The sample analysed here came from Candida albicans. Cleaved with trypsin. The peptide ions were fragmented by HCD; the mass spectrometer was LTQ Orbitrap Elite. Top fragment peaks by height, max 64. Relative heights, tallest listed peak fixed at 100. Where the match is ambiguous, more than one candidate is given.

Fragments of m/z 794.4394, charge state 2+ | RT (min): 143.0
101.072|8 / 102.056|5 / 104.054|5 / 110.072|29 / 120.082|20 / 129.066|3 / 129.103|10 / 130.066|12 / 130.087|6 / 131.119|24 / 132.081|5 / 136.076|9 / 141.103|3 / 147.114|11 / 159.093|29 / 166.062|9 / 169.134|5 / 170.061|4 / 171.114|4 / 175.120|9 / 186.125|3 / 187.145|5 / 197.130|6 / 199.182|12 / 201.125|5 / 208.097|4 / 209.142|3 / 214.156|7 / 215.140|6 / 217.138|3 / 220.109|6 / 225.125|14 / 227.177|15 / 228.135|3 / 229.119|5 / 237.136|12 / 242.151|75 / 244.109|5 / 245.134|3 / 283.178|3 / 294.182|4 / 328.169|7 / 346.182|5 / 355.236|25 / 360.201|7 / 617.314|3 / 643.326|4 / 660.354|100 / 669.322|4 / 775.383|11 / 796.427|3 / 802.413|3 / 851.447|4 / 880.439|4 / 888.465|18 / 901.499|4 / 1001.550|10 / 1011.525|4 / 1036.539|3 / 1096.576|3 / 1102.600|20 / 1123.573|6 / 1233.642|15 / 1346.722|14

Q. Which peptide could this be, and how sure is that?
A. LQLMTIIDPSMGIR (prob. 99%)

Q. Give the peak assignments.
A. immonium Q at 101.07 | immonium M at 104.05 | GI internal at 171.11 | y1 at 175.12 | TI-CO internal at 187.15 | TI-H2O internal at 197.13 | II-CO internal at 199.18 | ID-CO internal at 201.13 | a2 at 214.16 | TI internal at 215.14 | LM-CO internal at 217.14 | b2-NH3 at 225.13 | II internal at 227.18 | ID internal at 229.12 | b2 at 242.15 | LM internal at 245.13 | LMT-H2O internal at 328.17 | LMT internal at 346.18 | b3 at 355.24 | y6-NH3 at 643.33 | y6 at 660.35 | y7 at 775.38 | y8 at 888.47 | y9 at 1001.55 | y10 at 1102.60 | y11 at 1233.64 | y12 at 1346.72

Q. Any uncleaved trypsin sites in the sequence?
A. No site was missed.

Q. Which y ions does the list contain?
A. y1, y6, y7, y8, y9, y10, y11 and y12.

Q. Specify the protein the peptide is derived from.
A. Acyl-coenzyme A oxidase (PXP2, Q5AJD6), residues 124 to 137.

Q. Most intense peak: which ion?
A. m/z 660.354 represents y6, namely the last 6 residues (PSMGIR), charge 1+.